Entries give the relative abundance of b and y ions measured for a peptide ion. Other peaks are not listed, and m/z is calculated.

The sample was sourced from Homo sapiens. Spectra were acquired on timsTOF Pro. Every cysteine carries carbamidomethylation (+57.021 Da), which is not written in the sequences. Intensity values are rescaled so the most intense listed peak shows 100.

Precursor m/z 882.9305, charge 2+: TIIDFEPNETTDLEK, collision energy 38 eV
215.14,100 b2 | 276.16,52 y2 | 328.22,82 b3
443.25,57 b4 | 590.32,79 b5 | 605.31,49 y5
706.36,39 y6 | 719.36,21 b6 | 949.45,76 y8
1046.50,9 y9 | 1175.54,38 y10 | 1322.61,60 y11
1437.64,58 y12

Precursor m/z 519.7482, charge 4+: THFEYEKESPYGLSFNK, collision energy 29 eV
239.11,60 b2 | 261.16,50 y2 | 386.18,25 b3
408.22,43 y3 | 495.26,76 y4 | 515.22,51 b4
532.74,79 b8^2 | 571.28,47 y10^2 | 576.25,100 b9^2
608.34,89 y5 | 624.78,62 b10^2 | 665.36,78 y6
678.29,38 b5 | 781.38,32 y13^2 | 807.33,68 b6
828.43,52 y7 | 935.43,19 b7 | 1151.50,34 b9

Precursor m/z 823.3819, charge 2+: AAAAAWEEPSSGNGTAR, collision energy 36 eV
285.16,36 b4 | 356.19,45 b5 | 404.23,29 y4
518.27,34 y5 | 542.27,27 b6 | 575.29,33 y6
662.32,12 y7 | 671.31,33 b7 | 749.35,22 y8
800.36,97 b8 | 846.41,100 y9 | 975.45,20 y10
1104.49,33 y11 | 1290.57,18 y12 | 1361.61,37 y13

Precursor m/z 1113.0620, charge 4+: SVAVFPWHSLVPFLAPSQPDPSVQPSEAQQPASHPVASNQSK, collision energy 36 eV
357.21,18 b4 | 362.20,58 y3 | 504.28,52 b5
562.80,69 b10^2 | 612.33,90 b11^2 | 660.86,44 b12^2
790.93,82 b14^2 | 826.45,100 b15^2 | 918.50,58 b17^2
931.95,53 y18^2 | 982.53,68 b18^2 | 995.98,56 y19^2
1089.03,60 y21^2 | 1124.59,39 b10 | 1137.56,59 y22^2
1223.66,38 b11 | 1243.60,47 y24^2 | 1294.17,51 b24^2
1351.14,36 y26^2 | 1399.67,21 y27^2 | 1435.19,49 y28^2
1467.78,75 b13 | 1651.90,56 b15

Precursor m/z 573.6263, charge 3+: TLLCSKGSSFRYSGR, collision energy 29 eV
215.14,31 b2 | 328.22,59 b3 | 572.80,27 y10^2
616.31,47 y11^2 | 696.33,100 y12^2 | 744.37,44 b13^2
752.87,73 y13^2 | 772.88,41 b14^2

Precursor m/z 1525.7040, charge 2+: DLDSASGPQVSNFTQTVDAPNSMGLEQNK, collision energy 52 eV
389.21,72 y3 | 518.26,100 y4 | 646.27,74 b7
688.36,83 y6 | 819.40,44 y7 | 871.38,36 b9
906.43,76 y8 | 970.45,72 b10 | 1020.48,49 y9
1117.53,48 y10 | 1188.57,21 y11